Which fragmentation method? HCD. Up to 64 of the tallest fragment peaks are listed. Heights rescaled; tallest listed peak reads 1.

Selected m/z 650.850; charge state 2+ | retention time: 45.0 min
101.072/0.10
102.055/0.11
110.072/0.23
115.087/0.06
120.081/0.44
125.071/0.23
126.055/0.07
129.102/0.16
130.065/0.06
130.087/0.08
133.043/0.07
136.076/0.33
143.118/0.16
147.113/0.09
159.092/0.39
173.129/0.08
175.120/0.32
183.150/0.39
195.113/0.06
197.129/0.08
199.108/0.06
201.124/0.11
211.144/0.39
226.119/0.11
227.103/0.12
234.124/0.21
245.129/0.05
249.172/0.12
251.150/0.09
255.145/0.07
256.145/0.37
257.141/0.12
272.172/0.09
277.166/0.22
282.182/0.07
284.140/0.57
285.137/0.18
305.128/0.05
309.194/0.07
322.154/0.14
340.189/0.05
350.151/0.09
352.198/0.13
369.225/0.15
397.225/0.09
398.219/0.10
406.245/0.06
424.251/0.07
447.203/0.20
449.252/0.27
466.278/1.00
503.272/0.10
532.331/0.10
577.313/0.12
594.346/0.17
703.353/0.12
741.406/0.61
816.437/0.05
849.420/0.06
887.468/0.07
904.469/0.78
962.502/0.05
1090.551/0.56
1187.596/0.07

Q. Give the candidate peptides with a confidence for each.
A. LPWYFQPPPR, 90%

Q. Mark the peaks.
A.
101.07,imm Q
120.08,imm F
136.08,imm Y
159.09,imm W
175.12,y1+
183.15,a2+
195.11,internal-PP
211.14,b2+
226.12,internal-QP
255.15,y2-NH3+
256.15,internal-PW-CO
272.17,y2+
284.14,internal-PW
322.15,internal-WY-CO
350.15,internal-WY
352.20,y3-NH3+
369.23,y3+
397.23,b3+
447.20,internal-PWY
449.25,y4-NH3+
466.28,y4+
577.31,y5-NH3+
741.41,y6+
904.47,y7+
1090.55,y8+
1187.60,y9+